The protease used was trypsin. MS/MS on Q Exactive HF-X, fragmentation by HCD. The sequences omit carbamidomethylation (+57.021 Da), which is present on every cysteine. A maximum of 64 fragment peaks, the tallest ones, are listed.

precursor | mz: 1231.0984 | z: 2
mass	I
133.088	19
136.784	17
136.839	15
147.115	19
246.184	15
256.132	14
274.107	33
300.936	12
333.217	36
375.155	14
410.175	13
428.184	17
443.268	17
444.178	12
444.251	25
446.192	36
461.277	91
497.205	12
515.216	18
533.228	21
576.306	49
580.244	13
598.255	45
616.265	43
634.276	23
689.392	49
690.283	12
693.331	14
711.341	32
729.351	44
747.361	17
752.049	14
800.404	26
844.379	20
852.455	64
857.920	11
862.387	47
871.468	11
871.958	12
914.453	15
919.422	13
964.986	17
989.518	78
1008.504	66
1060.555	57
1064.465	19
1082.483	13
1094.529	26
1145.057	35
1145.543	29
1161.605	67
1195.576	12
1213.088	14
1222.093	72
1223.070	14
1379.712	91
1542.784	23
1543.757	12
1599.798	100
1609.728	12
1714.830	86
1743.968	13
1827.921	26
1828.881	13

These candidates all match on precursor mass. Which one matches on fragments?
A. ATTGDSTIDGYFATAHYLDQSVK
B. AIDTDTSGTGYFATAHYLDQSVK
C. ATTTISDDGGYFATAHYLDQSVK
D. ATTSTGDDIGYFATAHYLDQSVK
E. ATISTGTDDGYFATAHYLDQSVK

Candidate A: ATTGDSTIDGYFATAHYLDQSVK. Totals of matched b and y ions: 30 for A, 18 for B, 20 for C, 23 for D and 22 for E.

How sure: almost certain
Identified fragments: 147.12 y1 | 246.18 y2 | 333.22 y3 | 461.28 y4 | 576.31 y5 | 689.39 y6 | 852.46 y7 | 989.52 y8 | 1060.56 y9 | 1161.61 y10 | 1379.71 y12 | 1542.78 y13 | 1599.80 y14 | 800.40 y14++ | 1714.83 y15 | 857.92 y15++ | 1827.92 y16 | 914.45 y16++ | 964.99 y17++ | 1008.50 y18++ | 1094.53 y20++ | 1145.06 y21++ | 1195.58 y22++ | 446.19 b5 | 533.23 b6 | 634.28 b7 | 747.36 b8 | 862.39 b9 | 1082.48 b11 | 1609.73 b16 | 443.27 y4-H2O | 444.25 y4-NH3 | 256.13 b3-H2O | 428.18 b5-H2O | 515.22 b6-H2O | 616.27 b7-H2O | 729.35 b8-H2O | 844.38 b9-H2O | 1064.47 b11-H2O | 1222.09 precursor-H2O++ | 274.11 internal-TGD | 375.16 internal-TTGD